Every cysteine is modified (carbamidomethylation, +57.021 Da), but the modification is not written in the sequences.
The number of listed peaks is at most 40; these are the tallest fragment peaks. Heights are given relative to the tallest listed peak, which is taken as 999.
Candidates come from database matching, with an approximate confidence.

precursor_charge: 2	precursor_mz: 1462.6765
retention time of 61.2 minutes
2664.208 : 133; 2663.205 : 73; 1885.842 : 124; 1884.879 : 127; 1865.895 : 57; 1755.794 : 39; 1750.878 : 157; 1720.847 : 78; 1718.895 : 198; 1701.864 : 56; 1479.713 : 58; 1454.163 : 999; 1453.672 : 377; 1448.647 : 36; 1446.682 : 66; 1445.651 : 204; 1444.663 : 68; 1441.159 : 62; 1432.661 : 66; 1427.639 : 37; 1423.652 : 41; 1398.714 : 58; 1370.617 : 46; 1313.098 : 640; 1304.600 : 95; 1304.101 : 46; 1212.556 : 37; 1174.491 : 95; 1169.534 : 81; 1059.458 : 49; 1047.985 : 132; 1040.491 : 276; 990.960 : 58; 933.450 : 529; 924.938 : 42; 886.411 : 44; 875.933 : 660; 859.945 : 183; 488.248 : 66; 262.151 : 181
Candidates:
1. ALDSNSLENDDLSAPGREPGHFNPESR [very strong]
Modified residues: none
Precursor error: +1.8 ppm
Taxon: Homo sapiens
Peak assignments: {"y2 +SR": 262.151, "y4 +PE": 488.248, "y7 +HFN": 886.411, "y9 +PG": 1040.491, "y10 +E": 1169.534, "y13 +PGR": 1479.713, "y16 +LSA": 1750.878, "y16^2": 875.933, "y17 +D": 1865.895, "y17^2": 933.450, "y18^2 +D": 990.960, "y19^2 +N": 1047.985, "y22^2 +SLE": 1212.556, "y24^2 +SN": 1313.098, "y25^2 +D": 1370.617, "b10": 1059.458, "b11 +D": 1174.491, "b14 +LSA": 1445.651, "b17 +PGR": 1755.794, "b18 +E": 1884.879, "b25": 2663.205, "y17-NH3^2": 924.938, "y24-H2O^2": 1304.101, "y24-NH3^2": 1304.600, "b14-H2O": 1427.639, "precursor-H2O^2": 1453.672, "precursor-NH3^2": 1454.163, "b25+i": 2664.208}

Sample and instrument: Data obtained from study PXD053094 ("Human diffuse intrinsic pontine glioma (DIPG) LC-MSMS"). Derived from Homo sapiens. Sample details: material: anti-Flag immunoprecipitate from whole-cell lysate; extract: Flag affinity pull-down, SDS-PAGE gel bands. Proteins were subjected to digestion with trypsin. Fragmentation: HCD; instrument: Q Exactive HF.